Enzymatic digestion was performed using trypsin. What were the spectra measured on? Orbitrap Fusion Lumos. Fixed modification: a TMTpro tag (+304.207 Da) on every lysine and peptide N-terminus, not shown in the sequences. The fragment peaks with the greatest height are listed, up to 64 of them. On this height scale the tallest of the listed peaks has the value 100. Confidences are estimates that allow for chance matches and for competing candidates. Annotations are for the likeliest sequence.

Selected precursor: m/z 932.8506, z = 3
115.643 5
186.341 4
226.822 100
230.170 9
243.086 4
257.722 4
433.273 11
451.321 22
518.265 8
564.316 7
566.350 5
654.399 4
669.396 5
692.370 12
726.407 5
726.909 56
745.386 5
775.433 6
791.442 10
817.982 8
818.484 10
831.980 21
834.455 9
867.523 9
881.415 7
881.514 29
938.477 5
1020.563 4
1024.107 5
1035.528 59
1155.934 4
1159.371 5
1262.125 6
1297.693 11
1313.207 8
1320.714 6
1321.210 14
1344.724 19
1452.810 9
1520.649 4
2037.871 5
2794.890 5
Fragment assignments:
* 451.32 = y1
* 566.35 = y2
* 938.48 = y5
* 1035.53 = y6
* 518.27 = y6(2+)
* 1344.72 = y9
* 433.27 = b1
* 564.32 = b2
* 692.37 = b3
* 791.44 = b4
* 669.40 = b7(2+)
* 1452.81 = b8
* 726.91 = b8(2+)
* 775.43 = b9(2+)
* 831.98 = b10(2+)
* 881.51 = b11(2+)
ID: QMQVGGKDPLVPEENDK
Posterior probability: 0.99
Chemical formula: C103[13C]21H205N25[15N]6O38S
Monoisotopic mass: 2795.5309 Da
Precursor error: -0.3 ppm
Share of listed intensity explained: 52%
Bonds covered: 12 of 16
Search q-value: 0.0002
Precursor neutral mass: 2795.530 Da
Residues the ladder does not order: G5-K7, E13-N15